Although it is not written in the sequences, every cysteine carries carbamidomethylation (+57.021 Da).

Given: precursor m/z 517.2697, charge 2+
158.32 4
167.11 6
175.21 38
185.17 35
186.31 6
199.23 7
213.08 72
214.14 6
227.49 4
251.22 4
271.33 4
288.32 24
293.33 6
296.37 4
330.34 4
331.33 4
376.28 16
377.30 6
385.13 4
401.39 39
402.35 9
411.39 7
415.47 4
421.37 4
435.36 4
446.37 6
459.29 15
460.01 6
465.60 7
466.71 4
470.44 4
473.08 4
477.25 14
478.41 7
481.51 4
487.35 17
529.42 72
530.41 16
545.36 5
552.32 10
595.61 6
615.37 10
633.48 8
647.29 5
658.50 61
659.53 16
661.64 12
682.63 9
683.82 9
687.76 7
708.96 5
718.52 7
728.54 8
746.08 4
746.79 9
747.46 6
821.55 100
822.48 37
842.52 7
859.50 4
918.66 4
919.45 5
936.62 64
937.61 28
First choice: PDYEQLLR (confident)
Molecular formula: C46H72N12O15 | Matched intensity: 74% | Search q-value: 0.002 | Organism: Sus scrofa | Precursor neutral mass: 1032.525 Da | Order not fixed by the main ion series: none
Explained peaks:
m/z 175.21: y1
m/z 185.17: a2
m/z 213.08: b2
m/z 271.33: y2-NH3
m/z 288.32: y2
m/z 376.28: b3
m/z 377.30: b3 M+1
m/z 401.39: y3
m/z 402.35: y3 M+1
m/z 411.39: y6(2+)
m/z 487.35: b4-H2O
m/z 529.42: y4
m/z 530.41: y4 M+1
m/z 615.37: b5-H2O
m/z 633.48: b5
m/z 658.50: y5
m/z 659.53: y5 M+1
m/z 821.55: y6
m/z 822.48: y6 M+1
m/z 842.52: b7-NH3
m/z 859.50: b7
m/z 918.66: y7-H2O
m/z 936.62: y7
m/z 937.61: y7 M+1

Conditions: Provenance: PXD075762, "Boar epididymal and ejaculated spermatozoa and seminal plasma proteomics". Biological source: Sus scrofa domesticus. The sample: strain: Pietrain; material: epididymal spermatozoa; health: mature fertile; fraction: gel band 18; extract: SDS extraction, SDS-PAGE in-gel tryptic digest. Digestion protease: trypsin. Mass spectrometer: LTQ Orbitrap Velos. Fragmentation method: CID. The fragment scans are low resolution (about ±0.5 m/z).